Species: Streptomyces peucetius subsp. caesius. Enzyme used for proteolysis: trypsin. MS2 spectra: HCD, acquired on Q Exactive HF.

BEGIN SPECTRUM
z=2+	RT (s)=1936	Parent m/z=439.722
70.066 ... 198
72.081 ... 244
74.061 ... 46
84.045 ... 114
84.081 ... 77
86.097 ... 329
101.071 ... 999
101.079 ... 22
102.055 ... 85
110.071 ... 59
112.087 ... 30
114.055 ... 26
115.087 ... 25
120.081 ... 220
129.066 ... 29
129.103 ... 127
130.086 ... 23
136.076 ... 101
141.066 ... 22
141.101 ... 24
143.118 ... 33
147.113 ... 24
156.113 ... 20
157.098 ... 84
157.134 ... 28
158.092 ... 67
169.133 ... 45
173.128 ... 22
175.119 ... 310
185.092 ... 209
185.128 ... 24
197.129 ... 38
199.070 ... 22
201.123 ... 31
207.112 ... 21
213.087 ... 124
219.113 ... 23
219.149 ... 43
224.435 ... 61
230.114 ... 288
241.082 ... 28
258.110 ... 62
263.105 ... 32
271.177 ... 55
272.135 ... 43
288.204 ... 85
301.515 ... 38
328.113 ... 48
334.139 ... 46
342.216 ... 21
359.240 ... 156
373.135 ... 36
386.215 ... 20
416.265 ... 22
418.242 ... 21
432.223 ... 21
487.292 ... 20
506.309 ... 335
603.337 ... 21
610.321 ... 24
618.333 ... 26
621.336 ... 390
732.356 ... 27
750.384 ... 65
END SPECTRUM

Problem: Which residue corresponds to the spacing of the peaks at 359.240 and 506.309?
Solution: The gap is 147.069, which matches phenylalanine (F), residue mass 147.068.

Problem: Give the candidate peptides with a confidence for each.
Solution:
1. [Carbamidomethyl]-AEDFALR	85%

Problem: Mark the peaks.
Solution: 101.071 [a1+] | 621.336 [y5+] | 506.309 [y4+] | 86.097 [L/I immonium] | 175.119 [y1+] | 230.114 [a2+] | 120.081 [F immonium] | 359.240 [y3+] | 84.045 [E-H2O immonium] | 102.055 [E immonium] | 288.204 [y2+] | 158.092 [y1-NH3+] | 750.384 [y6+] | 258.110 [b2+] | 271.177 [y2-NH3+] | 334.139 [internal-DFA] | 373.135 [b3+] | 263.105 [internal-DF] | 112.087 [R-NH3 immonium] | 129.066 [b1+] | 157.134 [internal-AL-CO] | 185.128 [internal-AL] | 219.113 [internal-FA] | 342.216 [y3-NH3+]

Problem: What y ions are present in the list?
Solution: y1, y2, y3, y4, y5 and y6.

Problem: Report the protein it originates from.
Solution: NADP-dependent oxidoreductase (OGH68_10940, A0ABY6I5E0), residues 23 to 29.